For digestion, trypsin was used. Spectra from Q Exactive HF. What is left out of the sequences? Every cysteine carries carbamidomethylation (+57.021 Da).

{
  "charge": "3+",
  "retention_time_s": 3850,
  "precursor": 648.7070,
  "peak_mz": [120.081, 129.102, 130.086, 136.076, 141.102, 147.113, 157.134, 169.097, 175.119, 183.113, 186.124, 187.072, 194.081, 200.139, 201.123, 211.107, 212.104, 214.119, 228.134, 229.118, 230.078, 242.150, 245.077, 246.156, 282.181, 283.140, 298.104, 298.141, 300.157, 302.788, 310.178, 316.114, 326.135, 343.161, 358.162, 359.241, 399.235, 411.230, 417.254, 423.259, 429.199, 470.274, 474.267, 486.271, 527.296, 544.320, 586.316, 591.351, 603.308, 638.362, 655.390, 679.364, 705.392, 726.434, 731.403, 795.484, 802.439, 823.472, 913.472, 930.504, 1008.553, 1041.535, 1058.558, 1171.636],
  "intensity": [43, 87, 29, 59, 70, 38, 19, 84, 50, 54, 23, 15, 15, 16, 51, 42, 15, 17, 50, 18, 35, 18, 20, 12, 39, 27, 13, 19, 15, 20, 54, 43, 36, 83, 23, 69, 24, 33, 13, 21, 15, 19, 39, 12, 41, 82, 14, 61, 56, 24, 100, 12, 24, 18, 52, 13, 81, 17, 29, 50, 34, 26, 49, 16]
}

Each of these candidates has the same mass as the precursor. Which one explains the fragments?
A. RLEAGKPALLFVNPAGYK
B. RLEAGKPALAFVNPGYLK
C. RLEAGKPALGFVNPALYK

C, i.e. RLEAGKPALGFVNPALYK. b and y ions matched to peaks: 8 for A, 8 for B and 11 for C.

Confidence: almost certain
Fragment annotation: 655.390 -> b6, 129.102 -> y1-H2O, 591.351 -> y5, 136.076 -> Y immonium, 310.178 -> y2, 120.081 -> F immonium, 527.296 -> b5, 282.181 -> int PAL, 147.113 -> y1, 1008.553 -> y9, 130.086 -> y1-NH3, 283.140 -> int NPA, 399.235 -> b3, 638.362 -> b6-NH3, 705.392 -> y6, 423.259 -> y3, 470.274 -> b4, 242.150 -> int ALG, 823.472 -> b8, 795.484 -> a8, 486.271 -> int PALGF
Probable co-eluting peptide: LNDLEDALQQAKEDLAR [z=3] - 175.119 -> y1, 228.134 -> b2, 246.156 -> y2, 343.161 -> b3, 359.241 -> y3, 474.267 -> y4, 603.308 -> y5, 731.403 -> y6, 802.439 -> y7, 930.504 -> y8, 1058.558 -> y9, 1171.636 -> y10